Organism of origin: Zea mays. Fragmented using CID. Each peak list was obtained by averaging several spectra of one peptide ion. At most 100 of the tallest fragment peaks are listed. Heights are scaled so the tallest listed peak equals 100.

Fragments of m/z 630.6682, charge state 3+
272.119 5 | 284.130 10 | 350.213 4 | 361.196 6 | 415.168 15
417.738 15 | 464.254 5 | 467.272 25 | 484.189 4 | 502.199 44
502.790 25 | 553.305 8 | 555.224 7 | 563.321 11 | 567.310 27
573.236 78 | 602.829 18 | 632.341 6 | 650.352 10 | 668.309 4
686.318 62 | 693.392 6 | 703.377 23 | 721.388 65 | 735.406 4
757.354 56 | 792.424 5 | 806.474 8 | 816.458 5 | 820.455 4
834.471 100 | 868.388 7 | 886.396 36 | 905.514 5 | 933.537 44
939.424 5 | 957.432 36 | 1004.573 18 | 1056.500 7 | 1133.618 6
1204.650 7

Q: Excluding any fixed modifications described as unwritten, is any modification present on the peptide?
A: No reportable modification.

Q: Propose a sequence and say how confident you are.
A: VLHGGVSALVAEALASMGAH
Conf.: confident

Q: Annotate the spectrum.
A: b9 at 834.471; y6 at 573.236; b8 at 721.388; y7 at 686.318; y8 at 757.354; y5 at 502.199; b10 at 933.537; y10 at 957.432; y9 at 886.396; b12²⁺ at 567.310; b10²⁺ at 467.272; b11²⁺ at 502.790; b8-H2O at 703.377; b13²⁺ at 602.829; b11 at 1004.573; b9²⁺ at 417.738; y4 at 415.168; b6 at 563.321; b7 at 650.352; y3 at 284.130; a9 at 806.474; y11 at 1056.500; y9-H2O at 868.388; b13 at 1204.650; y6-H2O at 555.224; b7-H2O at 632.341; b12 at 1133.618; a8 at 693.392; b8²⁺ at 361.196; y10-H2O at 939.424; b5 at 464.254; b9-H2O at 816.458; AEA internal at 272.119; b3 at 350.213; y7-H2O at 668.309; y5-H2O at 484.189

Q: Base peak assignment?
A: At m/z 834.471 the ion is b9, which denotes the first 9 residues (VLHGGVSAL), charge 1+.

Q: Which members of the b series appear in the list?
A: b3, b5, b6, b7, b8, b9, b10, b11, b12 and b13.